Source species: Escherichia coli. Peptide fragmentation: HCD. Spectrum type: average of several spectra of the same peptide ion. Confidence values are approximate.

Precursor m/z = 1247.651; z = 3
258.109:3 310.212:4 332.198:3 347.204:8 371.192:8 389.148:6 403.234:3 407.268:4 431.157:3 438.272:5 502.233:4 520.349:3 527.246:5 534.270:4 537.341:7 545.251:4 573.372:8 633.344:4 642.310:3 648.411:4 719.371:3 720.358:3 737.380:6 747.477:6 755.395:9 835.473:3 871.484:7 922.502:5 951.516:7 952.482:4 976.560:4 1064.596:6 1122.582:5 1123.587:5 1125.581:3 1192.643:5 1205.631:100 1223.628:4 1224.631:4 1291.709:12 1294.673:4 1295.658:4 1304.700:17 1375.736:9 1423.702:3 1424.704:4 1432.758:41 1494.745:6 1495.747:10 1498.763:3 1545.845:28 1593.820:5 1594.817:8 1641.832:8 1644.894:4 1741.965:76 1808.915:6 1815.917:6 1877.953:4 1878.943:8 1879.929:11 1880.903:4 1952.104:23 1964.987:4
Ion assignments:
y15: 1815.917
b6: 633.344
b5: 534.270
b3: 332.198
y12-H2O: 1498.763
b4: 403.234
y9: 1125.581
Candidate sequences:
  AFLAMVLAQNTPVVLLDEPTTYLDINHQVDLMR, probability 0.60
  something else, probability 0.40